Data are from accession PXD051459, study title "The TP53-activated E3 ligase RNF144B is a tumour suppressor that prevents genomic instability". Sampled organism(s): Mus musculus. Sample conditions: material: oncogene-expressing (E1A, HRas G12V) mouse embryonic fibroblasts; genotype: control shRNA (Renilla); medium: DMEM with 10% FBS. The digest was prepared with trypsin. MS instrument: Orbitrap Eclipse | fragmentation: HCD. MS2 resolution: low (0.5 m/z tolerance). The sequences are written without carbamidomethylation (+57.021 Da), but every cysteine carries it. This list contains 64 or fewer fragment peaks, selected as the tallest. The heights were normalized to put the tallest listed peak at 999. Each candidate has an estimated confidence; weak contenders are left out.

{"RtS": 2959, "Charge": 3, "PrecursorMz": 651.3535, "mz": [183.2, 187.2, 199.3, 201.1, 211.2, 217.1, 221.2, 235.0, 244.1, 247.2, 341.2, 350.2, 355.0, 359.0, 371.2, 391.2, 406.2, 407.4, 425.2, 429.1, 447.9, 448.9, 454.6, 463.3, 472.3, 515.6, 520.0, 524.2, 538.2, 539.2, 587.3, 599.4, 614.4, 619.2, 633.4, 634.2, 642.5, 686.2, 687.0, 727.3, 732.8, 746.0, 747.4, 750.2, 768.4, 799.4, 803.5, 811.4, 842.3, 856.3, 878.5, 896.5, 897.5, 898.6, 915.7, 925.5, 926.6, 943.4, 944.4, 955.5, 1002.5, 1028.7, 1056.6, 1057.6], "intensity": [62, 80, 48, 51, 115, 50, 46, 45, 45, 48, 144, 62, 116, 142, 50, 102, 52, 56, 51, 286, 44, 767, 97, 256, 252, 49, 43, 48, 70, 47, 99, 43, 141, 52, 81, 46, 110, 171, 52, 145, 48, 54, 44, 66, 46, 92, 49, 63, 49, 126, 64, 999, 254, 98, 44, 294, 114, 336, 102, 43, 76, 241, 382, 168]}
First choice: LRETNLESLPLVDTHSK [0.99]
Molecular formula: C84H142N24O29 | Theoretical neutral mass: 1951.0375 Da | Share of listed intensity explained: 63% | Bond coverage: 8 of 16 | Source protein: Vimentin (Vim, P20152) | Protein positions: 423-439 | Species: Mus musculus | Termini: one end was not made by the enzyme | Order not fixed by the main ion series: L1-N5, D13-K17
Marked peaks:
y5: 587.3
y6: 686.2
y7: 799.4
y8: 896.5
y8++: 448.9
b5: 614.4
b6: 727.3
b7: 856.3
b7++: 429.1
b8: 943.4
b9: 1056.6
y2-NH3: 217.1
y8-H2O: 878.5
b8-H2O: 925.5
b8-H2O++: 463.3
y4 or b8++: 472.3
y8 M+1: 897.5
b8-H2O M+1: 926.6
b8 M+1: 944.4
b9 M+1: 1057.6